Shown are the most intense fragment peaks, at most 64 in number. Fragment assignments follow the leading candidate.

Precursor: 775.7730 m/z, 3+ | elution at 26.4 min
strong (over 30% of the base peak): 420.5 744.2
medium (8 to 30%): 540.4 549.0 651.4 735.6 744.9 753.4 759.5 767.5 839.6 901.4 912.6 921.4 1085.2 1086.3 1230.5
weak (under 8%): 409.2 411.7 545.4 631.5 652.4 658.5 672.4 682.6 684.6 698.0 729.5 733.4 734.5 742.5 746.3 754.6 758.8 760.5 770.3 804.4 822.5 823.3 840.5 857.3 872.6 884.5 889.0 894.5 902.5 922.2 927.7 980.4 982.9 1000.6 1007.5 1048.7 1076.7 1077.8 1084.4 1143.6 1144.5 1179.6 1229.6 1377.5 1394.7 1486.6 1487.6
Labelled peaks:
839.6 → y5
420.5 → y5^2
927.7 → y14^2
672.4 → b4
759.5 → b5 +S
872.6 → b6 +L
1000.6 → b7 +Q
1229.6 → b9 +ND
744.2 → b11^2 +QE
822.5 → y5-NH3
549.0 → y7^2 or b8-H2O^2
840.5 → y5 isotope
Sequences that fit:
1. (+229.16)-NQSLSLQNDQEPPLK(+229.16)R (0.99)
Mods: a TMT 6/10/11-plex tag on the N-terminus and a TMT 6/10/11-plex tag on K15 | Calculated monoisotopic mass: 2324.2854 Da | Precursor error: +5.1 ppm | Bond coverage: 7 of 15 | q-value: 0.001 | Source protein: tRNA (guanine(37)-N(1))-methyltransferase (Trmt5, Q9D0C4) | Organism: Mus musculus | Neutral mass: 2324.297 Da

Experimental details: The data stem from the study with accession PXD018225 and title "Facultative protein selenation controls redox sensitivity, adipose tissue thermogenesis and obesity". Sample origin: Mus musculus. Proteins were cut into peptides with trypsin. Instrument and fragmentation method: LTQ Orbitrap Velos, CID. Fragments were measured at unit resolution, so match them within 0.5 m/z.